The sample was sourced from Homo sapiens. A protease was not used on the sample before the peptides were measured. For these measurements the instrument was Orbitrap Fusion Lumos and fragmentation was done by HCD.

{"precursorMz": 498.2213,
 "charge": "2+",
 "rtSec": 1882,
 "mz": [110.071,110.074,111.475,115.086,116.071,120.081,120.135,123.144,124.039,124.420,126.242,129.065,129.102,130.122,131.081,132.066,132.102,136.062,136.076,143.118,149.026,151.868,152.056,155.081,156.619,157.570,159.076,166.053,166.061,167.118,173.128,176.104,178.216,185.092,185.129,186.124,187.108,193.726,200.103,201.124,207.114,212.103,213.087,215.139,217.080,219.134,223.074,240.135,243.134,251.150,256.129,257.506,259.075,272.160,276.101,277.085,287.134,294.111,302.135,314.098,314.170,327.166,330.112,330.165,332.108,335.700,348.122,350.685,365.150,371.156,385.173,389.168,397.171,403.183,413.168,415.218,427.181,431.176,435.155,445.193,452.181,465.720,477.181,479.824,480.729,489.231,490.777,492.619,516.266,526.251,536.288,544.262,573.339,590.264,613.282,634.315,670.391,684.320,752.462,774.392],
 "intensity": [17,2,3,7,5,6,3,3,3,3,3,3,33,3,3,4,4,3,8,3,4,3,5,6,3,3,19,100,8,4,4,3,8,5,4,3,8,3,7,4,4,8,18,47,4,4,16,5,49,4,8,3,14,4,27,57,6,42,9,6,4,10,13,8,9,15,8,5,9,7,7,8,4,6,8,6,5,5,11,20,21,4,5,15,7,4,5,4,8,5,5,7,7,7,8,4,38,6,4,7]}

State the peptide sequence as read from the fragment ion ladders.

The 2+ precursor ion, m/z 498.2213, has neutral mass 994.428 Da.

We read the y series from the C-terminus, starting from water plus a proton (19.018):
y1 166.053: +147.035 = M(+15.99)
y2 294.111: +128.058 = Q
y3 365.150: +71.039 = A
y4 452.181: +87.031 = S
Remainder from the last y ion to MH+: 543.25 = a gap, left open

From the N-terminus, the b series, with one proton (1.007) as its origin:
b2 243.134: +242.127 = tentatively E + L/I, or K + N, order unknown
b3 330.165: +87.031 = S
b4 445.193: +115.028 = D
b5 544.262: +99.069 = V

Result: [242.127 Da]SDVSAQM(+15.99), incomplete where a mass is shown.

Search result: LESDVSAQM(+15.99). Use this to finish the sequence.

Gap 242.127 -> LE (242.127)
Peptide mass: 994.428 Da (calculated).

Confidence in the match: firm, 99%
Assignments: 166.053 is y(1) | 277.085 is y(2)-NH3 | 243.134 is b(2) | 215.139 is a(2) | 294.111 is y(2) | 276.101 is y(2)-H2O | 452.181 is y(4) | 445.193 is b(4) | 159.076 is internal SA | 435.155 is y(4)-NH3 | 302.135 is internal SDV | 365.150 is y(3) | 332.108 is internal ESD | 330.165 is b(3) | 516.266 is a(5) | 187.108 is internal VS | 348.122 is y(3)-NH3 | 389.168 is internal SDVS | 613.282 is b(6)-H2O | 544.262 is b(5) | 200.103 is internal AQ | 314.098 is internal ESD-H2O | 287.134 is internal SAQ | 684.320 is b(7)-H2O | 427.181 is b(4)-H2O | 431.176 is internal ESDV | 526.251 is b(5)-H2O | 217.080 is internal ES | 131.081 is internal SA-CO